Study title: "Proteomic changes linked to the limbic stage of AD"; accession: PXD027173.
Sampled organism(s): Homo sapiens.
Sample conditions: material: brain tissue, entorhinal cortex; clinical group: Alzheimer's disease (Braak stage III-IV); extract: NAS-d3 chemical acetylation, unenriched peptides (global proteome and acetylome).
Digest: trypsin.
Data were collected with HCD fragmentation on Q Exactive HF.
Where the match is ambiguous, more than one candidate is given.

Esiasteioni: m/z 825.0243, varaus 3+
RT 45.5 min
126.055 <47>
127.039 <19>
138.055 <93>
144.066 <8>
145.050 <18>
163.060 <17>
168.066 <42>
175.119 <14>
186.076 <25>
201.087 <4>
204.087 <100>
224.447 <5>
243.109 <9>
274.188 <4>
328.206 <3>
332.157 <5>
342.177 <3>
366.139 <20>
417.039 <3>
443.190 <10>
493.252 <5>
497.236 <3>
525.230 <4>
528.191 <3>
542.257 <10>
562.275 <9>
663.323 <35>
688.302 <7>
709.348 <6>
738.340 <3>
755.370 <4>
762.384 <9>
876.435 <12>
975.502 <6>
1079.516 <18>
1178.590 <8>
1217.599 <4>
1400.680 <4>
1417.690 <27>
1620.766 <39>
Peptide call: AENQVN(HexNAc2Hex4)VTC(cam)QVR picked at isotope +1
Reliability: 0.90
Measured neutral mass: 2472.051 Da (M+1 peak)
Order taken from the database: A1-E2, N3-Q4, C9-Q10
Assignments: 138.055 = HexNAc fragment | 144.066 = HexNAc fragment | 168.066 = HexNAc-2H2O | 175.119 = y1 | 186.076 = HexNAc-H2O | 201.087 = b2 | 204.087 = HexNAc | 243.109 = internal NQ | 274.188 = y2 | 342.177 = internal NQV | 366.139 = HexHexNAc | 443.190 = b4 | 525.230 = b5-NH3 | 528.191 = Hex2HexNAc | 542.257 = b5 | 562.275 = y4 | 663.323 = y5 | 709.348 = Y0++ | 738.340 = b7-NH3 | 755.370 = b7 | 762.384 = y6 | 876.435 = y7 | 975.502 = y8 | 1217.599 = y10 | 1417.690 = Y0 | 1620.766 = Y1